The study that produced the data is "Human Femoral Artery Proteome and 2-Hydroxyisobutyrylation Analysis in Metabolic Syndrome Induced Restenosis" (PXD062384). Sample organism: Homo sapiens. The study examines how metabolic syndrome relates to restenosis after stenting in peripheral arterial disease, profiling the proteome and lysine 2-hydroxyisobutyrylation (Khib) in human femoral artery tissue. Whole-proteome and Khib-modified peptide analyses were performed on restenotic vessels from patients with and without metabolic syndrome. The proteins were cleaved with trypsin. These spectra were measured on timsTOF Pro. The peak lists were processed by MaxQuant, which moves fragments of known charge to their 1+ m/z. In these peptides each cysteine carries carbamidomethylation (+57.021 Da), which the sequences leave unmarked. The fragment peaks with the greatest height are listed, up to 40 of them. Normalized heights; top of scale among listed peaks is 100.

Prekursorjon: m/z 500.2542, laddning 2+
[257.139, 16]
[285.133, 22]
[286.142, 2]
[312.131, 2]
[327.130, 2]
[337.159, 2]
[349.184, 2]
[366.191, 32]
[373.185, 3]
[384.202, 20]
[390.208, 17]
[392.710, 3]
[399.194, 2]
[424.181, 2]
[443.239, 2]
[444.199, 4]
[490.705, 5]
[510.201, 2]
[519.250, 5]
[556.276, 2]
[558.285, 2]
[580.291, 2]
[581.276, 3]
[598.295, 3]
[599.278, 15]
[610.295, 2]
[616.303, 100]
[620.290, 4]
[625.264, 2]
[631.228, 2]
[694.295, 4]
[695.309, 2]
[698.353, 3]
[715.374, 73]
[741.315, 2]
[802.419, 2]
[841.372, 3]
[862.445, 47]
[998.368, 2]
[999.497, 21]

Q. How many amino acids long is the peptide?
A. 9 residues in total.

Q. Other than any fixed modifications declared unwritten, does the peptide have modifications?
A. The answer is no.

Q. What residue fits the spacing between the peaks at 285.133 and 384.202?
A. The distance between the peaks is 99.069, which fits the residue mass of valine (V), 99.068.

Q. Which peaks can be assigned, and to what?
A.
y4	390.208
y5	519.250
y6	616.303
y7	715.374
y8	862.445
b2	285.133
b3	384.202
b5	610.295
y4-NH3	373.185
y6-H2O	598.295
y6-NH3	599.278
y7-NH3	698.353
y7-H2O++	349.184
b3-H2O	366.191
a2	257.139
precursor	999.497

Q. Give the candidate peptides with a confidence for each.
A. HFVPEAGSR
Certainty: 0.99

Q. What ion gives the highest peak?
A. The identity of the m/z 616.303 peak is y6: the last 6 residues (PEAGSR), charge 1+.